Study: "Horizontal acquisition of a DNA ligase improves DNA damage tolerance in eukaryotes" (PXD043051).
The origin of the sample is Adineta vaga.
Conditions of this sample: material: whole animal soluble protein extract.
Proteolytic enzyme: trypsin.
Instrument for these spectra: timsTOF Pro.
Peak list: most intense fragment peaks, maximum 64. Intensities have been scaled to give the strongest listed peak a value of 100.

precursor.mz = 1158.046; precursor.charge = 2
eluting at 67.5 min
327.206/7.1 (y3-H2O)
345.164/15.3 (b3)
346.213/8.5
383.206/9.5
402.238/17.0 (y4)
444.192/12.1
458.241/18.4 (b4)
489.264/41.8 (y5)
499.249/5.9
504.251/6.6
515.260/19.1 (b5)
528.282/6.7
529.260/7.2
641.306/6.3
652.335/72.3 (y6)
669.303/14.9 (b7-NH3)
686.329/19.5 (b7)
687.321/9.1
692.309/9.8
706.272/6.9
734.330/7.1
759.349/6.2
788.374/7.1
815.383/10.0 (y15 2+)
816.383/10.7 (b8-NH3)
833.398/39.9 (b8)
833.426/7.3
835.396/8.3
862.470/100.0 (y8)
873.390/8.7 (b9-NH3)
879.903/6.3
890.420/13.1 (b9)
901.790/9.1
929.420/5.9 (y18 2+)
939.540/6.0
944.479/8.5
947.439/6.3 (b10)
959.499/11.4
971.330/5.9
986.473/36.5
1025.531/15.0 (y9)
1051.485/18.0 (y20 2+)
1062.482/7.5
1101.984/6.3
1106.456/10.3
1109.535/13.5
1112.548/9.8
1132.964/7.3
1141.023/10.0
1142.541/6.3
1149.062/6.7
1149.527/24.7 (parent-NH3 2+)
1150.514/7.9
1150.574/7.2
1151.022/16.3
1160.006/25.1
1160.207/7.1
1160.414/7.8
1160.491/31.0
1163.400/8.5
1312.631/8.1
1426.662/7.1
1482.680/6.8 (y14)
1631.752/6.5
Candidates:
- VNMLGGNFGGGD[Carbamidomethyl]NYPIYSGPTK (likely)
Measured neutral mass: 2314.077 Da